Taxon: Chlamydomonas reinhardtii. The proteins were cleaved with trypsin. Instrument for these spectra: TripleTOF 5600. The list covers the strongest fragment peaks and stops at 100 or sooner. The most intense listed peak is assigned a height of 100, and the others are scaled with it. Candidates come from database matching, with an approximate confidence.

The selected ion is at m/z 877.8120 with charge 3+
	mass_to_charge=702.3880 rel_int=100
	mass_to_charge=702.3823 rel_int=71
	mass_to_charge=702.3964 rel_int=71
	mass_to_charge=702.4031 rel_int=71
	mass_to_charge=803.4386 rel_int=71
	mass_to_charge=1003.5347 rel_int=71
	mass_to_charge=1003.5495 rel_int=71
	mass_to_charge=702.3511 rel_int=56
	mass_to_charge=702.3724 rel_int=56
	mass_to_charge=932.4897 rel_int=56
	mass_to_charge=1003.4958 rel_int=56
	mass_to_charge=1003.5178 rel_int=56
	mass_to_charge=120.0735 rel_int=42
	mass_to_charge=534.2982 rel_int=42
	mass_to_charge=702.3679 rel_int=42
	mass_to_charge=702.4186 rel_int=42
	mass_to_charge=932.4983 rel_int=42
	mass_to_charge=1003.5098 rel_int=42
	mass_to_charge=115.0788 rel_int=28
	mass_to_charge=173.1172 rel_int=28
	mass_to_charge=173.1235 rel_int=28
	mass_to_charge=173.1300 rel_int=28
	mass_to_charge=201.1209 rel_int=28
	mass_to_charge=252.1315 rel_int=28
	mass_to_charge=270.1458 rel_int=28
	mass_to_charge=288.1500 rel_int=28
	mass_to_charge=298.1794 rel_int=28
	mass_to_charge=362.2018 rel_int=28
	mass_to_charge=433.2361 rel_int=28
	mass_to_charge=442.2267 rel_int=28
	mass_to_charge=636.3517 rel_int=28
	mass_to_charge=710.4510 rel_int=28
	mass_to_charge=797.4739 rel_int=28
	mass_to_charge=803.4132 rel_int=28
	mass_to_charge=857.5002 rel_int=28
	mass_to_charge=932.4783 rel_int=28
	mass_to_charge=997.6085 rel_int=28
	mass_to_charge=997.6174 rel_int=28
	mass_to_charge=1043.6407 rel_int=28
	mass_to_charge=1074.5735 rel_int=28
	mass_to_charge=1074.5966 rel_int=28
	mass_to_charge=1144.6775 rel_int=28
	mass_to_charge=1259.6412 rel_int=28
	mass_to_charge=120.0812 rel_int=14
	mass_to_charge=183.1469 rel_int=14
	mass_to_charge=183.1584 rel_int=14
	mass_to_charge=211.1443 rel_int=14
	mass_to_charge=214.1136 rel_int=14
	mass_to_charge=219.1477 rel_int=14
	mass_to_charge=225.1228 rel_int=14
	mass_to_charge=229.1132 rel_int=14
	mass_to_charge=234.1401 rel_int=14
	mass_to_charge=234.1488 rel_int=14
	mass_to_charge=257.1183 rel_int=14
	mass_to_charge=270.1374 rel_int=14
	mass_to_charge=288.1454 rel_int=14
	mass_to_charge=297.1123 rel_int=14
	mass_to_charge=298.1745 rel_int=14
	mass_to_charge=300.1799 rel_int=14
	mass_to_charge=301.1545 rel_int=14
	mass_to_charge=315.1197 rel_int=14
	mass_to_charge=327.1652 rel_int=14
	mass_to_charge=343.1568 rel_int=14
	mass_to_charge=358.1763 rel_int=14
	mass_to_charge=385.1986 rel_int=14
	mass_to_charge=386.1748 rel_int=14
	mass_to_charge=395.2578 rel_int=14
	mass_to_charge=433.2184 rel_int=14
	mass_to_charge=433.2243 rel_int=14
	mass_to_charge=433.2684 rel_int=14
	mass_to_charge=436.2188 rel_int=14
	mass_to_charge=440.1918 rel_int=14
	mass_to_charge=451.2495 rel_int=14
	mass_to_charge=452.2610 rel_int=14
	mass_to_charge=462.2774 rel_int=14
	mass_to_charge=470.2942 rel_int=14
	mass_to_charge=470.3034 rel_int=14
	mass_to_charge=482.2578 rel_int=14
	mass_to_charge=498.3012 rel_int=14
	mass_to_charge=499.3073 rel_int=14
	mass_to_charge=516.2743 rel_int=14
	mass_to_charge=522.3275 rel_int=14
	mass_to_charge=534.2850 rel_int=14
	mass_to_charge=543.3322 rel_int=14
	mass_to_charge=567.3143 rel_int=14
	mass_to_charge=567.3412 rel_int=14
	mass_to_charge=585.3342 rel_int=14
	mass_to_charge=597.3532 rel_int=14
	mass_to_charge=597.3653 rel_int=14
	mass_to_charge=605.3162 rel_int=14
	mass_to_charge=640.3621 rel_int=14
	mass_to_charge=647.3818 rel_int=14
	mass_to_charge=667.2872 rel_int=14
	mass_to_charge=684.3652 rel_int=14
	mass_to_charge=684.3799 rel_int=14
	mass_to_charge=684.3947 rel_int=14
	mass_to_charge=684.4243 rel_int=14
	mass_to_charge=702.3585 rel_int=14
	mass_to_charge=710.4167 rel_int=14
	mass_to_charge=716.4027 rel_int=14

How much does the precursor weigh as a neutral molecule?
The m/z less the proton mass (1.00728), all multiplied by 3, is 2630.414 Da.

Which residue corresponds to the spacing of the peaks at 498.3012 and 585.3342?
A gap of 87.0330 fits serine (S), residue mass 87.0320.

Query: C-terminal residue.
K = lysine.

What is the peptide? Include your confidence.
  TVSPISSLVLFVEGGAAAETPATAGASK, 99%

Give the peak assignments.
702.3823,y8
1003.5098,y11
173.1300,a2
201.1209,b2
270.1458,b3-H2O
288.1500,b3
298.1794,SPI internal
362.2018,y4
433.2361,y5
803.4132,y9
932.4783,y10
997.6085,b10
1144.6775,b11
1259.6412,y15
120.0812,immonium F
234.1488,y2
301.1545,ATAG internal
470.3034,a5
498.3012,b5
516.2743,y6-H2O
534.2850,y6
567.3143,b6-H2O
585.3342,b6
597.3653,PISSLV internal
605.3162,y7
684.3652,y8-H2O

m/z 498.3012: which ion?
Peak m/z 498.3012 -> b5: the first 5 residues (TVSPI), charge 1+.